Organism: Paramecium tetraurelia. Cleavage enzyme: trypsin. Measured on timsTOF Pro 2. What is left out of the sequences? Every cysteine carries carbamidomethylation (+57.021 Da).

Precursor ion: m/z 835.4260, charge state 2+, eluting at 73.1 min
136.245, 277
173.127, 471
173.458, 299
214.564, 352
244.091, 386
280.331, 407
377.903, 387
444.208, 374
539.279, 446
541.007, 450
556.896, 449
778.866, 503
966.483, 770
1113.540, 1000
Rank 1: SIQDLFANETYLQK
Assignment confidence: 60%
Runners-up: anything else 40%
Peak labels: 966.48 y8; 1113.54 y9; 444.21 b4; 539.28 b5-H2O; 173.13 a2; 244.09 int(QD)